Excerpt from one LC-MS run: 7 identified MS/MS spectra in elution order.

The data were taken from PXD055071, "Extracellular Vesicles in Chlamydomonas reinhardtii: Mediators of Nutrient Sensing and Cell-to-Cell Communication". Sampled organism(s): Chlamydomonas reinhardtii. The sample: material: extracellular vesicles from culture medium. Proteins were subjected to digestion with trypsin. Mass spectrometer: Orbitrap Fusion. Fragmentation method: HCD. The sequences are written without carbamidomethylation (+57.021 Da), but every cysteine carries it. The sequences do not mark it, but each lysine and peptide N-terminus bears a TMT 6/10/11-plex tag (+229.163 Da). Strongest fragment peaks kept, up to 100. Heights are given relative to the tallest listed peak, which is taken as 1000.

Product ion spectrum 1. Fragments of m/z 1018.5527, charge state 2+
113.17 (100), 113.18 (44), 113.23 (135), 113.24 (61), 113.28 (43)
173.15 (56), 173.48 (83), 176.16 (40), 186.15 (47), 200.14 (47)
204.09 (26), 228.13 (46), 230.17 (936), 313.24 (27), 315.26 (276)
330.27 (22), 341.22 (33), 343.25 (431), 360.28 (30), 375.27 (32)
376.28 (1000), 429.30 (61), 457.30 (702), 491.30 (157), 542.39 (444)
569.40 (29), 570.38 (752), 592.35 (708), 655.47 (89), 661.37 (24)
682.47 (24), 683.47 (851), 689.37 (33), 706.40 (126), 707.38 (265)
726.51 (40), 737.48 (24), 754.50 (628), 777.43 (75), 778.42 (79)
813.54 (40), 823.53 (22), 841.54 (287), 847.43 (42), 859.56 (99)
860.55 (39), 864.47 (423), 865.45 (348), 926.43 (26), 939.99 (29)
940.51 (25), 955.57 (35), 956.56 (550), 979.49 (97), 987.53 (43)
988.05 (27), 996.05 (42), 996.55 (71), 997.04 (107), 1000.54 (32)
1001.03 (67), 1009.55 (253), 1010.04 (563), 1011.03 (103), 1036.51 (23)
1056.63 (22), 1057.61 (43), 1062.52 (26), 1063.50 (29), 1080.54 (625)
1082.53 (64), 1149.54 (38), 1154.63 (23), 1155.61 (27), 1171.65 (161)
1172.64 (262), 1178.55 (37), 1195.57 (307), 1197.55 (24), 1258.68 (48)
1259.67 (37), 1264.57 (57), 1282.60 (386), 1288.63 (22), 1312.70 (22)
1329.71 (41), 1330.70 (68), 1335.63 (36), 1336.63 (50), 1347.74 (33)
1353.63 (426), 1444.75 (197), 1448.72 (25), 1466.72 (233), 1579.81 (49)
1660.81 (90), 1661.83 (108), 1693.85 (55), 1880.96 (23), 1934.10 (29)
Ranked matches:
#1 INILASN[+0.9840]TDSANTDK 0.99
Share of listed intensity explained: 80%
Explained peaks: y1 (376.28) | tag ion (230.17) | b4 (683.47) | b3 (570.38) | y3 (592.35) | b2 (457.30) | b5 (754.50) | y8 (1080.54) | parent-NH3^2 (1010.04) | b7 (956.56) | a3 (542.39) | b1 (343.25) | y11 (1353.63) | y6 (864.47) | y10 (1282.60) | y9 (1195.57) | b6 (841.54) | a1 (315.26) | b9 (1172.64) | parent-H2O^2 (1009.55) | y12 (1466.72) | b12 (1444.75) | y2 (491.30) | y4 (706.40) | y7 (979.49) | a4 (655.47) | y5 (777.43) | b11 (1330.70) | a2 (429.30) | y14 (1693.85) | y11-H2O+i (1336.63) | y13 (1579.81) | int(NI-CO) (200.14) | int(NI) (228.13) | b8 (1057.61) | y14^2 (847.43) | a6 (813.54) | b10 (1259.67) | y11-H2O (1335.63) | y4-NH3 (689.37) | int(NIL) (341.22) | b9-NH3 (1155.61) | y8-H2O (1062.52) | b5-NH3 (737.48) | b9-H2O (1154.63) | b6-H2O (823.53) | b11-H2O (1312.70)

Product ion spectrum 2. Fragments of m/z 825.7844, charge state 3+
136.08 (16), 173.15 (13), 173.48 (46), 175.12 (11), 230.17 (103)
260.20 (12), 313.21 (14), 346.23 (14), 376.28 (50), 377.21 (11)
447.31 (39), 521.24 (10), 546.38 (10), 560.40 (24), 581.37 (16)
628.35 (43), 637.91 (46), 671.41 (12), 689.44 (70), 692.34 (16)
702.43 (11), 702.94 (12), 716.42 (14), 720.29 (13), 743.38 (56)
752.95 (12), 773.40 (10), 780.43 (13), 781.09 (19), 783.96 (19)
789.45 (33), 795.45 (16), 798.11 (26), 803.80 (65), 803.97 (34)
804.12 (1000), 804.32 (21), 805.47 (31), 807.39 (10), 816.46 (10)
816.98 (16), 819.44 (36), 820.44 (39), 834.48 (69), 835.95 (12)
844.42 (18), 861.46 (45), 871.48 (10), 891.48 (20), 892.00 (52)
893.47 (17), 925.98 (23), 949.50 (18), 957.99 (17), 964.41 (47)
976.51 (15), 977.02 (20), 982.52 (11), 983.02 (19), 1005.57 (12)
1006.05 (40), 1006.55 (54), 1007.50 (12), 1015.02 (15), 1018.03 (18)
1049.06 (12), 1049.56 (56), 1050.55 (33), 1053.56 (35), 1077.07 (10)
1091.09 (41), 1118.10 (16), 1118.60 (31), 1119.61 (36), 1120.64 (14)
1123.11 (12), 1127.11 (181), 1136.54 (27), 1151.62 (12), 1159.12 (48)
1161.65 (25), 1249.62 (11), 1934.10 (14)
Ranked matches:
#1 M[+15.9949]SLDDTYELKDEIAK at M+1 0.99
Share of listed intensity explained: 60%
Explained peaks: parent-CH4SO^3 (804.12) | tag ion (230.17) | y4 (689.44) | y10^2 (834.48) | b5-CH4SO (743.38) | y14^2 (1049.56) | y13^2+i (1006.55) | y11^2 (892.00) | y1 (376.28) | y7^2 (637.91) | b4-CH4SO (628.35) | y13^2 (1006.05) | y2 (447.31) | parent-H2O^3 (819.44) | b8-CH4SO (1136.54) | y3 (560.40) | y9^2 (783.96) | b6-CH4SO (844.42) | y12^2 (949.50) | b12^2 (957.99) | b11^2 (893.47) | b4 (692.34) | y6^2 (581.37) | Imm-Y (136.08) | b10^2 (835.95) | y8^2 (702.43) | b1 (377.21) | b5 (807.39)

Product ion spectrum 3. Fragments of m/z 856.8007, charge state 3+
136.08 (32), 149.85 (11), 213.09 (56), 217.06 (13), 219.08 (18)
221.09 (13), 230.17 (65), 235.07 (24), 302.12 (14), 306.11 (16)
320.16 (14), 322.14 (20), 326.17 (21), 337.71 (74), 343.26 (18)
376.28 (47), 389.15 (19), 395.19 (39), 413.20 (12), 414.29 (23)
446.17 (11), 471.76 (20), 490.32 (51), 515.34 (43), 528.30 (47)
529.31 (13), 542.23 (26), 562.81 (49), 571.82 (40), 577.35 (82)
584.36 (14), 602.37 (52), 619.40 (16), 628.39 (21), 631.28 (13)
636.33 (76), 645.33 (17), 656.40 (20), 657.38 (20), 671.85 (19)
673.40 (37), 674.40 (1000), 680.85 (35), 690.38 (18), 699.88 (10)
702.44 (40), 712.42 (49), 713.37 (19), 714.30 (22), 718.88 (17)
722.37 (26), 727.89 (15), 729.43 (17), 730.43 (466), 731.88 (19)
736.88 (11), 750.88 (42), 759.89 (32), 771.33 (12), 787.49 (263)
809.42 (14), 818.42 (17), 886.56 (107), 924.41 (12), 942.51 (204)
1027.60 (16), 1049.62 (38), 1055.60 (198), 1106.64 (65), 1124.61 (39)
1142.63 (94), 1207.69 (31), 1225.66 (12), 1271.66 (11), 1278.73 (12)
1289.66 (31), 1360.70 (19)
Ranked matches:
#1 LATSQPDLSM[+15.9949]ATGYVIPSNK at M+1 0.99
Share of listed intensity explained: 81%
Explained peaks: y4 (674.40) | b5 (730.43) | y5 (787.49) | b7 (942.51) | b8 (1055.60) | y6 (886.56) | b9 (1142.63) | y3 (577.35) | y4^2 (337.71) | tag ion (230.17) | y8 (1106.64) | int(PD) (213.09) | b4 (602.37) | y2 (490.32) | b5-H2O (712.42) | y1 (376.28) | b3 (515.34) | a5 (702.44) | b9-H2O (1124.61) | y7 (1049.62) | Imm-Y (136.08) | b10 (1289.66) | y9 (1207.69) | int(SM[+15.9949]) (235.07) | b2 (414.29) | int(PDL) (326.17) | int(TGY) (322.14) | y4-H2O (656.40) | y4-NH3 (657.38) | b11 (1360.70) | b1 (343.26) | int(M[+15.9949]A) (219.08) | int(SM[+15.9949]A) (306.11) | a8 (1027.60) | b4-H2O (584.36) | int(GYV) (320.16) | int(GY) (221.09) | int(PDLSM[+15.9949]A) (631.28) | int(SM[+15.9949]-H2O) (217.06) | b10-CH4SO (1225.66) | y10 (1278.73) | int(PDLS) (413.20) | b10-H2O (1271.66)

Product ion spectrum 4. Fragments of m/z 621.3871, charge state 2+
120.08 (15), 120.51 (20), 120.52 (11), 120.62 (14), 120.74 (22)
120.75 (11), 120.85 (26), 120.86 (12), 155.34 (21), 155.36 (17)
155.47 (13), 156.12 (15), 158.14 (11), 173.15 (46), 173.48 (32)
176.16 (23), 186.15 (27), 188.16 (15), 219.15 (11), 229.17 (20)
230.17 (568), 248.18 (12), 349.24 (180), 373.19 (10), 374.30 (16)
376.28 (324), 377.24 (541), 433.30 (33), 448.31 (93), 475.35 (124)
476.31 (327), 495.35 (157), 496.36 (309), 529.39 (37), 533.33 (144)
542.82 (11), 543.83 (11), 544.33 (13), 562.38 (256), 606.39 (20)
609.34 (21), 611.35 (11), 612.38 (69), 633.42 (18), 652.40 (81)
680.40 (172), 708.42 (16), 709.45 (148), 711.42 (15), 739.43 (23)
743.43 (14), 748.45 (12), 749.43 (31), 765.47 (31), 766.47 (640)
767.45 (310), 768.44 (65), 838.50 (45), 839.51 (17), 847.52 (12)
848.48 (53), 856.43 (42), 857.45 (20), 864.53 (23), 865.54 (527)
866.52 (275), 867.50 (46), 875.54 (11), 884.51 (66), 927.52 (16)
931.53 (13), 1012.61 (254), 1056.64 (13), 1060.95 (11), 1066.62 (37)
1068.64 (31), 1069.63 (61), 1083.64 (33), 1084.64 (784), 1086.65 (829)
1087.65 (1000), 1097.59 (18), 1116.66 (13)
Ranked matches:
#1 FVGFSVK 0.99
Share of listed intensity explained: 45%
Explained peaks: y5 (766.47) | tag ion (230.17) | b1 (377.24) | y6 (865.54) | b2 (476.31) | y1 (376.28) | y3 (562.38) | a1 (349.24) | b4 (680.40) | y4 (709.45) | b3 (533.33) | y2 (475.35) | a2 (448.31) | a4 (652.40) | parent-H2O^2 (612.38) | b6-H2O (848.48) | Imm-F (120.08) | y6-H2O (847.52) | y5-H2O (748.45)

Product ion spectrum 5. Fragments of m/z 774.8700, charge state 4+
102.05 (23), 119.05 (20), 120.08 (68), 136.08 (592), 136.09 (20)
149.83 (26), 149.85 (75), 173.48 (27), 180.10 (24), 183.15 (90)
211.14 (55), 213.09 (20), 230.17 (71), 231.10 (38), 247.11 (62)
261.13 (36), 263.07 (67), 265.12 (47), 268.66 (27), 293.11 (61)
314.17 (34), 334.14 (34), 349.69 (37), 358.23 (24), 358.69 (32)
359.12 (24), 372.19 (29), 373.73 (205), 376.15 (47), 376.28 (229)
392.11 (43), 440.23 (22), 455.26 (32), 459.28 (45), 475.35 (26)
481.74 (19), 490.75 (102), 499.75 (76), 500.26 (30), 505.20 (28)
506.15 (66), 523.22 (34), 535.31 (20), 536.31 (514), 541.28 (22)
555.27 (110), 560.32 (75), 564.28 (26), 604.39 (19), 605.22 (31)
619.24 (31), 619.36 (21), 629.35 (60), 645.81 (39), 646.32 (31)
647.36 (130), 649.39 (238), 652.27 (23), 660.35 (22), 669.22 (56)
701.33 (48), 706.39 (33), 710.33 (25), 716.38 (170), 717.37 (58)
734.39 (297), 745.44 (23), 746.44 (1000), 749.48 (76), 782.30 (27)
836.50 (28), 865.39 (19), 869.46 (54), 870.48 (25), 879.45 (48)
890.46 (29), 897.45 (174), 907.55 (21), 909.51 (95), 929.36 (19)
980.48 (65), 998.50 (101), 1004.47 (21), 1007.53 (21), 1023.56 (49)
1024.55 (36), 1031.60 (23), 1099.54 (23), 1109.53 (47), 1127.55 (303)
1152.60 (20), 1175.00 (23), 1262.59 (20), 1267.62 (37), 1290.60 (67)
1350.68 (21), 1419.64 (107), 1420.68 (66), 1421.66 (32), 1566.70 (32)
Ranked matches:
#1 GATTSSYTEYEFLM[+15.9949]DENYPLCK at M+3 0.99
Share of listed intensity explained: 76%
Explained peaks: y4 (746.44) | Imm-Y (136.08) | y2 (536.31) | b9 (1127.55) | b6 (734.39) | y3 (649.39) | y1 (376.28) | y4^2 (373.73) | b7 (897.45) | b6-H2O (716.38) | b5 (647.36) | b11 (1419.64) | b8 (998.50) | y5 (909.51) | int(PL-CO) (183.15) | b4 (560.32) | tag ion (230.17) | Imm-F (120.08) | int(M[+15.9949]D) (263.07) | b10 (1290.60) | b8-H2O (980.48) | int(YT-H2O) (247.11) | int(EY) (293.11) | b5-H2O (629.35) | int(PL) (211.14) | a7 (869.46) | y6 (1023.56) | b7-H2O (879.45) | b9-H2O (1109.53) | int(LM[+15.9949]D) (376.15) | int(YT) (265.12) | b3 (459.28) | int(M[+15.9949]DE) (392.11) | int(TE) (231.10) | y8 (1267.62) | int(LM[+15.9949]) (261.13) | a6 (706.39) | b12 (1566.70) | y5^2 (455.26) | int(LM[+15.9949]DE) (505.20) | y2^2 (268.66) | int(DEN) (359.12) | b2 (358.23) | a9 (1099.54) | Imm-E (102.05) | a5 (619.36) | int(TE-H2O) (213.09) | y7 (1152.60)

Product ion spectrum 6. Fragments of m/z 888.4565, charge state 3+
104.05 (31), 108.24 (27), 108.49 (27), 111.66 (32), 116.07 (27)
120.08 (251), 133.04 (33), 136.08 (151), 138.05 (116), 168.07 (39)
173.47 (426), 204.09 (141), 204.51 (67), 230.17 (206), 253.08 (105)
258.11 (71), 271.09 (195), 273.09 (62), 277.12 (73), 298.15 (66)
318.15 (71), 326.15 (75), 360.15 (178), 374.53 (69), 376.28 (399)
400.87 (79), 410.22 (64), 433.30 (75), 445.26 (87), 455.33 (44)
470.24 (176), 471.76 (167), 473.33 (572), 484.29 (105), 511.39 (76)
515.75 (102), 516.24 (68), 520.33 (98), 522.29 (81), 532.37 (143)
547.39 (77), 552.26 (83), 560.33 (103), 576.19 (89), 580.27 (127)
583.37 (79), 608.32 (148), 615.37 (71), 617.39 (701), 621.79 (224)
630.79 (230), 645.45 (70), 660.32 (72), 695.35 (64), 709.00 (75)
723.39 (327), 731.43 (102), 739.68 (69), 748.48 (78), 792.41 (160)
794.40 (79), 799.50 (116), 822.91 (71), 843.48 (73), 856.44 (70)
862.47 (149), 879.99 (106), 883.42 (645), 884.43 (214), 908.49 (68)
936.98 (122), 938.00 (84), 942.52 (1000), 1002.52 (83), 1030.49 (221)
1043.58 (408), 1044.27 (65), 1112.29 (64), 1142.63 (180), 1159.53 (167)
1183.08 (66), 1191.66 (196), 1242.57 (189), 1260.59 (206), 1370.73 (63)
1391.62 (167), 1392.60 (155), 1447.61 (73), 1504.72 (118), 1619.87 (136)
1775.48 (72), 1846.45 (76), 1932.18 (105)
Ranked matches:
#1 GTTAYCFETM[+15.9949]LVTPNNPGSK at M+1 0.90
Share of listed intensity explained: 43%
Explained peaks: y7 (942.52) | y4 (617.39) | b6 (883.42) | y8 (1043.58) | y1 (376.28) | b5 (723.39) | Imm-F (120.08) | b7 (1030.49) | tag ion (230.17) | b9 (1260.59) | b9-H2O (1242.57) | y9 (1142.63) | y7^2 (471.76) | b8 (1159.53) | Imm-Y (136.08) | b4 (560.33) | y5 (731.43) | y3 (520.33) | y8^2 (522.29) | int(PNN) (326.15) | int(FE) (277.12) | Imm-C(cam) (133.04) | Imm-M (104.05)

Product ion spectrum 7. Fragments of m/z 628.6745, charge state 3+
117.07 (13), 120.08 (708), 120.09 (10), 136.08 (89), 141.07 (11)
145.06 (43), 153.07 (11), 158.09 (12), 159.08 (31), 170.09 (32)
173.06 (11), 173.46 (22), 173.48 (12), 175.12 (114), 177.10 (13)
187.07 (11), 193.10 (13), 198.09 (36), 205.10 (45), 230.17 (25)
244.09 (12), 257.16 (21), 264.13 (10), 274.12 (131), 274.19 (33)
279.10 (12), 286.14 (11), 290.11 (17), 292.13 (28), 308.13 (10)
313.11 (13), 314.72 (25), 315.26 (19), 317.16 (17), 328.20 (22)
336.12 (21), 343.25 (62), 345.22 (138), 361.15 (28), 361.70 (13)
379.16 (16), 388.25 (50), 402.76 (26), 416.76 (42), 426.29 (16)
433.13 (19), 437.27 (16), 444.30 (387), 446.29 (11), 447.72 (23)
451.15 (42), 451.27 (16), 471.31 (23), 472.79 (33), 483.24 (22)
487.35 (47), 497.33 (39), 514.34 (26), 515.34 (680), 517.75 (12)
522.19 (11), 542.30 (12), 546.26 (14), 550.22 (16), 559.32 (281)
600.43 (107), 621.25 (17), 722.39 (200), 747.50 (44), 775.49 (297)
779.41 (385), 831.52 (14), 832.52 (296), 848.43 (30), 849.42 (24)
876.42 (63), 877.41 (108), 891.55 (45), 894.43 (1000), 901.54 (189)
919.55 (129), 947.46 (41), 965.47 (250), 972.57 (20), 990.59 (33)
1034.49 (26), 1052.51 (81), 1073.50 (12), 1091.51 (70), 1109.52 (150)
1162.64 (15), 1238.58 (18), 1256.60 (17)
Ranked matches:
#1 LTALFGSAN[+0.9840]GYDVAVR 0.99
Share of listed intensity explained: 85%
Explained peaks: y8 (894.43) | Imm-F (120.08) | b3 (515.34) | y7 (779.41) | b5 (775.49) | b6 (832.52) | y5 (559.32) | y9 (965.47) | y6 (722.39) | b7-H2O (901.54) | y11 (1109.52) | y3 (345.22) | int(FGS-H2O) (274.12) | b7 (919.55) | y1 (175.12) | y8-NH3 (877.41) | Imm-Y (136.08) | y10 (1052.51) | y11-H2O (1091.51) | y8-H2O (876.42) | b1 (343.25) | a3 (487.35) | a7 (891.55) | int(FG) (205.10) | a5 (747.50) | int(GS) (145.06) | int(N[+0.9840]GYD) (451.15) | y9-H2O (947.46) | b3-H2O (497.33) | b8 (990.59) | y2 (274.19) | int(SA) (159.08) | int(FGS) (292.13) | y10-H2O (1034.49) | tag ion (230.17) | y8^2 (447.72) | y3-NH3 (328.20) | y9^2 (483.24) | int(N[+0.9840]GY) (336.12) | y2-NH3 (257.16) | b8-H2O (972.57) | a1 (315.26) | y12-H2O (1238.58) | y12 (1256.60) | b2-H2O (426.29) | b10 (1162.64) | y11-H2O^2 (546.26) | int(FG-CO) (177.10) | y6^2 (361.70) | int(GS-CO) (117.07) | y10-H2O^2 (517.75) | int(AN[+0.9840]G) (244.09) | int(YD) (279.10) | y5-NH3 (542.30) | y1-NH3 (158.09) | int(N[+0.9840]G) (173.06) | int(AN[+0.9840]) (187.07) | int(DVA) (286.14) | int(SA-H2O) (141.07)